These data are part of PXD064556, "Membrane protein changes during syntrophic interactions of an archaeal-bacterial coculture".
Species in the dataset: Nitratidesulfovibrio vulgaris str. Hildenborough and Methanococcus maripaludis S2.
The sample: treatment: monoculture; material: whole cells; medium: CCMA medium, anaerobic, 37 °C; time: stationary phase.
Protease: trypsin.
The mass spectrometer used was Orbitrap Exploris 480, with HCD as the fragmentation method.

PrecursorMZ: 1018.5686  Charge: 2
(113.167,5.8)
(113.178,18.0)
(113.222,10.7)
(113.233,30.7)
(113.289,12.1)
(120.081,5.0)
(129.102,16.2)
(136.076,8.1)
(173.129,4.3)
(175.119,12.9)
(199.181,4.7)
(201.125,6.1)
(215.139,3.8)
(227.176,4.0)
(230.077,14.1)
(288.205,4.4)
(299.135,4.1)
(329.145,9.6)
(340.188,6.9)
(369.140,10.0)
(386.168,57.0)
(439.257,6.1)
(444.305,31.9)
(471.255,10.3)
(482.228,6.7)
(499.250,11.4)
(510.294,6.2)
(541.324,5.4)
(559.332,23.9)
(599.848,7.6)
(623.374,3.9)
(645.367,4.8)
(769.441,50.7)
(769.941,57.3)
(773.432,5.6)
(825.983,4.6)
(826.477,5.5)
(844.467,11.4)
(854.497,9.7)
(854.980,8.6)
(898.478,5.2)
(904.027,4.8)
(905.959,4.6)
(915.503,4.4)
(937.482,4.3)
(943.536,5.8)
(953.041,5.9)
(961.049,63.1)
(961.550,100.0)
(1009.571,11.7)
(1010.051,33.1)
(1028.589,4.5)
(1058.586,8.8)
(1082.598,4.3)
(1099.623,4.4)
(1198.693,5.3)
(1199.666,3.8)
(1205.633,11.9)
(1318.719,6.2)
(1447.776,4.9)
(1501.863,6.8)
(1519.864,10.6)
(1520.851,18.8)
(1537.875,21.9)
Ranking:
1. DNVGIPIEVAIAAVDDRLR (almost certain, 99%)
Mods: none | Formula: C88H150N26O29 | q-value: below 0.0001 | Protein: Archaeal glutamate synthase [NADPH] (gltB, Q6M137) | Position in protein: 359-377 | Organism: Methanococcus maripaludis | Precursor neutral mass: 2035.123 Da
Ion assignments:
y1+ 175.119
b2+ 230.077
y2+ 288.205
b3+ 329.145
int(PIE) 340.188
b4-NH3+ 369.140
b4+ 386.168
int(PIEV) 439.257
y3+ 444.305
a5+ 471.255
b5-NH3+ 482.228
b5+ 499.250
int(PIEVA) 510.294
y4-H2O+ 541.324
y4+ 559.332
y11++ 599.848
int(PIEVAI) 623.374
y14++ 769.441
y14++ iso1 769.941
y6+ 773.432
y15++ 825.983
y15++ iso1 826.477
y7+ 844.467
y16++ 854.497
y8-NH3+ 898.478
y17++ 904.027
y8+ 915.503
y18++ 961.049
y18++ iso1 961.550
p-NH3++ 1010.051
y9+ 1028.589
y10-NH3+ 1082.598
y10+ 1099.623
y11+ 1198.693
y14-H2O+ 1519.864
y14-NH3+ 1520.851
y14+ 1537.875
Probable co-eluting peptide: LLSFEELFDVAQNIDRK, charge 2, m/z 1019.05; its peaks: b2+ 227.176, y5+ 645.367, y8+ 943.536, y10+ 1205.633, y11+ 1318.719